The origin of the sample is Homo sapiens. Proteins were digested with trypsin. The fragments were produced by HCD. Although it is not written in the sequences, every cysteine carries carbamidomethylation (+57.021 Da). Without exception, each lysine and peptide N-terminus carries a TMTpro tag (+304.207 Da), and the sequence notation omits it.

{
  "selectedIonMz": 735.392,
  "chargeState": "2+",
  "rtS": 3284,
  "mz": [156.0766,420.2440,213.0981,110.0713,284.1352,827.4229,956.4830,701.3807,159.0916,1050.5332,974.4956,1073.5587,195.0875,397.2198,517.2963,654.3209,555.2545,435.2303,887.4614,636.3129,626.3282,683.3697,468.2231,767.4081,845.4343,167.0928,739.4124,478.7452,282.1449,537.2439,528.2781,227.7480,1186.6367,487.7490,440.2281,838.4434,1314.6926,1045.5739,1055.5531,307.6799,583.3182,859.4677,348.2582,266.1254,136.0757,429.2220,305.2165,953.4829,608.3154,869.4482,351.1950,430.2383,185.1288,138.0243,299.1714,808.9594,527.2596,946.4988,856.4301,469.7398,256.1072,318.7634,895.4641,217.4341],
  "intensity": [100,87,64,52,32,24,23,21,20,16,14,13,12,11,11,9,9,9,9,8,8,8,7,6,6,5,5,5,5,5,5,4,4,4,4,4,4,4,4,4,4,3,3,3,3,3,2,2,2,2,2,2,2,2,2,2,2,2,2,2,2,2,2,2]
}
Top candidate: DPPSWSVLAGH
Match confidence: firm
Elemental formula: C61[13C]7H101N15[15N]2O19
Backbone bonds with an ion: 10 of 10
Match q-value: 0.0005
From protein: Talin-1 (TLN1, Q9Y490)
Species: Homo sapiens
Precursor neutral mass: 1468.769 Da
Specificity: one end was not made by the enzyme
Order taken from the database: none
Peak labels:
* 156.0766 = y1
* 213.0981 = y2
* 284.1352 = y3
* 397.2198 = y4
* 583.3182 = y6
* 856.4301 = y8
* 953.4829 = y9
* 1050.5332 = y10
* 420.2440 = b1
* 517.2963 = b2
* 701.3807 = b4
* 887.4614 = b5
* 974.4956 = b6
* 1073.5587 = b7
* 1186.6367 = b8
* 1314.6926 = b10
* 195.0875 = y2-H2O
* 266.1254 = y3-H2O
* 683.3697 = b4-H2O
* 869.4482 = b5-H2O
* 956.4830 = b6-H2O
* 1055.5531 = b7-H2O
* 859.4677 = a5
* 946.4988 = a6
* 185.1288 = internal-LA
* 282.1449 = internal-PPS
* 468.2231 = internal-PPSW
* 555.2545 = internal-PPSWS
* 654.3209 = internal-PPSWSV
* 110.0713 = imm. H
* 159.0916 = imm. W
* 305.2165 = whole tag